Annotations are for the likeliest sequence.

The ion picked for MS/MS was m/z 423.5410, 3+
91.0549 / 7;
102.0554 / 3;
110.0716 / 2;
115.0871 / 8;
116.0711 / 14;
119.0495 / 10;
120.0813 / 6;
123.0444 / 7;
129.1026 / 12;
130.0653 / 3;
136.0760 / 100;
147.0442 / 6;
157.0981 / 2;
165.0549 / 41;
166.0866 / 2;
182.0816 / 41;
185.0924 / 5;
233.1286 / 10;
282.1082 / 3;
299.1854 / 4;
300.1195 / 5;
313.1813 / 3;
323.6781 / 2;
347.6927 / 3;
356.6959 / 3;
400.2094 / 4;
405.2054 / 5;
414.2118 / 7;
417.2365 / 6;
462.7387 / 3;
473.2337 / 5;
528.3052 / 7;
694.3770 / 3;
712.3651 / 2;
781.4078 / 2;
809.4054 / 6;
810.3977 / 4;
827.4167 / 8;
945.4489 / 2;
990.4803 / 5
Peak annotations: 136.0760 is Imm-Y, 157.0981 is PS-CO internal, 182.0816 is y1, 185.0924 is PS internal, 282.1082 is PSD-H2O internal, 300.1195 is PSD internal, 313.1813 is b5^2+, 347.6927 is b6-H2O^2+, 356.6959 is b6^2+, 400.2094 is b3, 405.2054 is b7-H2O^2+, 414.2118 is b7^2+, 462.7387 is b8^2+, 528.3052 is b4, 694.3770 is b6-H2O, 809.4054 is b7-H2O, 810.3977 is b7-NH3, 827.4167 is b7
Proposed peptide: RGWKPSDPYY (0.99)
Calculated monoisotopic mass: 1267.5986 Da
Mass error: +2.0 ppm
Explained intensity: 57%
Bonds covered: 7 of 9
Observed mass: 1267.601 Da
Order taken from the database: R1-W3

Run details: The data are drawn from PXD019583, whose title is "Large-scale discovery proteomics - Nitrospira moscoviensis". The sample material stems from Nitrospira moscoviensis. Conditions of this sample: strain: M-1; genome: NZ_CP011801.1; material: cells; medium: NOB mineral salts medium with nitrite; setting: membrane bioreactor, steady state; extract: membrane protein fraction (DDM solubilised). The proteins underwent chymotrypsin digestion. Measured on Q Exactive.